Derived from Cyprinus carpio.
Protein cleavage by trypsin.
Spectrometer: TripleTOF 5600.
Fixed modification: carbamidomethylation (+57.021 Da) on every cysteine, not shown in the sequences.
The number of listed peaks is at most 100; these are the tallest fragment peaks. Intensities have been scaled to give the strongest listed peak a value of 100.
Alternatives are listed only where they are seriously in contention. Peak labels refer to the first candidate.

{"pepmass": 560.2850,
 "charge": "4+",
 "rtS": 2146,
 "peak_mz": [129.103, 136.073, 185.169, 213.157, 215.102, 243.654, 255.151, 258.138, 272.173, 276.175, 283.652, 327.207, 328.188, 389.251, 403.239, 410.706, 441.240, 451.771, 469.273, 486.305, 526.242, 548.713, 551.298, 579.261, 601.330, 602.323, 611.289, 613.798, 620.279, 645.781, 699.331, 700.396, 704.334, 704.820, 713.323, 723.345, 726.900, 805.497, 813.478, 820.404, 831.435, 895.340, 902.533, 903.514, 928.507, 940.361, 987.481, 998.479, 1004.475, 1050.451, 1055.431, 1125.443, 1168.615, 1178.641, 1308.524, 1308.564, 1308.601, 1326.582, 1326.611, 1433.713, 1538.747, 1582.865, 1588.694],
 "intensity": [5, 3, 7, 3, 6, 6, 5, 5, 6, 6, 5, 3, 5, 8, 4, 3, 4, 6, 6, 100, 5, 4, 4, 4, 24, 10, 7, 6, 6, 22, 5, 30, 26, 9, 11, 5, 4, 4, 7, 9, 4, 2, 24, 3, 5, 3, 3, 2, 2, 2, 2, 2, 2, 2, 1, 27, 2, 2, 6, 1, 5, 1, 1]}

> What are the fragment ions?
- 389.251: y3 +LTR
- 486.305: y4 +P
- 243.654: y4(2+)
- 601.330: y5 +D
- 700.396: y6 +V
- 813.478: y7 +L
- 213.157: b2 +LV
- 327.207: b3 +N
- 551.298: b5 +SH
- 526.242: b9(2+)
- 620.279: b11(2+) +TS
- 1326.582: b12 +S
- 713.323: b13(2+) +V
- 1538.747: b14 +L
- 469.273: y4-NH3
- 1004.475: y18-H2O(2+)
- 1308.564: b12-H2O
- 704.334: b13-H2O(2+)
- 704.820: b13-NH3(2+)
- 215.102: internal VD
- 328.188: internal LVD

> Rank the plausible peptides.
LVNSHSM[+15.9949]HETSSVLVDPLTR, probability 99%

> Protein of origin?
Filamin A, alpha (actin binding protein 280) (A0A8C1QJH5), residues 2446 to 2465; the same sequence is also encoded elsewhere (other genes: 19).

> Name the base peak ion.
The peak at m/z 486.305 is the ion y4, which here means the last 4 residues (PLTR), charge 1+.

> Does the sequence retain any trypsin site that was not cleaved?
None.

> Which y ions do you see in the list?
y3, y4, y5, y6 and y7.